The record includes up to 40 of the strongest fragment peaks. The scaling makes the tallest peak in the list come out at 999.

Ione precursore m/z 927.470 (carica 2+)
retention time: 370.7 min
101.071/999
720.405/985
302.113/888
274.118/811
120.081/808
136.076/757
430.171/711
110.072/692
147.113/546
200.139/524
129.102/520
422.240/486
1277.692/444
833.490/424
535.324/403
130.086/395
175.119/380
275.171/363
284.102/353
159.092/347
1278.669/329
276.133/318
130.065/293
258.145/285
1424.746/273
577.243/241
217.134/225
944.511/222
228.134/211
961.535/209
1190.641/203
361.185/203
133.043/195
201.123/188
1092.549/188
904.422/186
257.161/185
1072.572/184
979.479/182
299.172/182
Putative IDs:
  DWQFSTQQIGQLFQK: 90%
Modified residues: none; Chemical formula: C85H124N22O25; Share of listed intensity explained: 72%; Cleavages seen: 11 of 14; Neutral mass: 1852.925 Da; Stretches of unproven order: D1-W2, T6-Q7, G10-Q11
Annotation: 101.071 is imm(Q), 720.405 is y6, 302.113 is b2, 274.118 is a2, 120.081 is imm(F), 430.171 is b3, 147.113 is y1, 129.102 is y1-H2O, 422.240 is y3, 1277.692 is y11, 833.490 is y7, 535.324 is y4, 130.086 is y1-NH3, 275.171 is y2, 284.102 is b2-H2O, 159.092 is imm(W), 276.133 is int(QF), 258.145 is y2-NH3, 1424.746 is y12, 577.243 is b4, 944.511 is y8-NH3, 961.535 is y8, 1190.641 is y10, 257.161 is y2-H2O, 1072.572 is y9-NH3, 299.172 is int(QIG)

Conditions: Organism(s): Homo sapiens. Sample details: material: ejaculated spermatozoa. Protein cleavage by trypsin. The method of fragmentation was HCD.